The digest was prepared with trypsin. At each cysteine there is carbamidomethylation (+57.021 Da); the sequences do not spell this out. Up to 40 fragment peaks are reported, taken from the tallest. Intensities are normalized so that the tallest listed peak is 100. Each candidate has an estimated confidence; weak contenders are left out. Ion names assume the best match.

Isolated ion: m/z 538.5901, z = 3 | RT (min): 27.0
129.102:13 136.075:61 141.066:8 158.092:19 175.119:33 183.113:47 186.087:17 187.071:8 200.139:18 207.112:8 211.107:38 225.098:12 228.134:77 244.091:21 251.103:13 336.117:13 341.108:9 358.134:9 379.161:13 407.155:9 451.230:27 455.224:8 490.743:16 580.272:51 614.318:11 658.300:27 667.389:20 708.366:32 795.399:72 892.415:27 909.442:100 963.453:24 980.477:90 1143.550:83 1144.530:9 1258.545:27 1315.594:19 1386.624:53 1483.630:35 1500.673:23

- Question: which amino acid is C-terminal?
  It is arginine (R).

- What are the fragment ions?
  - y1+, 175.119
- y3+, 451.230
- y4+, 580.272
- y5+, 708.366
- y6+, 795.399
- y7+, 909.442
- y7++, 455.224
- y8+, 980.477
- y8++, 490.743
- y9+, 1143.550
- y11+, 1315.594
- y11++, 658.300
- y12+, 1386.624
- y13+, 1500.673
- b2+, 228.134
- y1-NH3+, 158.092
- y7-NH3+, 892.415
- y8-NH3+, 963.453
- y13-NH3+, 1483.630
- b2-NH3+, 211.107
- a2+, 200.139
- int NA, 186.087
- int AGD, 244.091
- int GDY, 336.117
- int NAGD, 358.134
- int AGDY, 407.155
- Imm-Y, 136.075

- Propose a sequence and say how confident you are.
  LNAGDYANSKEFER
Match confidence: firm, 99%

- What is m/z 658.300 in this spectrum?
  m/z 658.300 is due to y11++, that is, the last 11 residues (GDYANSKEFER), charge 2+.

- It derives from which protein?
  Uncharacterized protein (SMACR_08133, A0A8S8ZDZ7), residues 704 to 717.

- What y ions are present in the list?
  y1, y3, y4, y5, y6, y7, y8, y9, y11, y12 and y13.

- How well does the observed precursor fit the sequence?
  Calculation gives m/z 538.5900, hence an error of +0.2 ppm.